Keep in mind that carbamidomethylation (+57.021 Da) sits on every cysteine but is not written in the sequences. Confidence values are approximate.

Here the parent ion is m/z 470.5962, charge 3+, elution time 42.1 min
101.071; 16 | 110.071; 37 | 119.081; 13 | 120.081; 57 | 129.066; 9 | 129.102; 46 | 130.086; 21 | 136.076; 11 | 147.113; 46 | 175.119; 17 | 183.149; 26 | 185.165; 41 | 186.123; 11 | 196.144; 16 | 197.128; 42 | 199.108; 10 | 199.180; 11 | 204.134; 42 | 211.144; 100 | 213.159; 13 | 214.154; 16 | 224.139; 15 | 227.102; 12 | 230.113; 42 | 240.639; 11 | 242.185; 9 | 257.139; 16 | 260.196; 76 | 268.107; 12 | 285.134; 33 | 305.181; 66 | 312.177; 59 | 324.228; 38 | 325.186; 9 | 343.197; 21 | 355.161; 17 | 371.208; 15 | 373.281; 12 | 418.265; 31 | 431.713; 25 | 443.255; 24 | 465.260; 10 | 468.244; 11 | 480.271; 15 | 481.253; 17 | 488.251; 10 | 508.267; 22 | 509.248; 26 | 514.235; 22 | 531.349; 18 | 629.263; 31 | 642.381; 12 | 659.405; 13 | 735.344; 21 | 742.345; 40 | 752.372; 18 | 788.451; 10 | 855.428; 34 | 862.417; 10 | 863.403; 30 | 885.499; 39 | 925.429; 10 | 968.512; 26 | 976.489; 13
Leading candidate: VLTQLLLN(+0.98)SDHR
Confidence: high, 99%
Next best: -
Elemental formula: C61H104N18O20
Theoretical neutral mass: 1408.7674 Da
Matched intensity: 23%
Bonds covered: 8 of 11
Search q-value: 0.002
Measured neutral mass: 1408.767 Da
Order not shown by the fragments: V1-L2, T3-Q4, S9-D10
Labelled peaks: 312.177 [y2]; 185.165 [a2]; 742.345 [y6]; 110.071 [Imm-H]; 855.428 [y7]; 629.263 [y5]; 968.512 [y8]; 514.235 [y4]; 343.197 [int. LTQ]; 175.119 [y1]; 101.071 [Imm-Q]; 213.159 [b2]; 325.186 [int. LTQ-H2O]

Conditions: Biological source: Homo sapiens. Recorded for this sample: material: right atrium biopsy; clinical group: mitral valve regurgitation; fraction: 4. The proteins were cleaved with trypsin. Fragmentation by HCD; spectra measured on Q Exactive.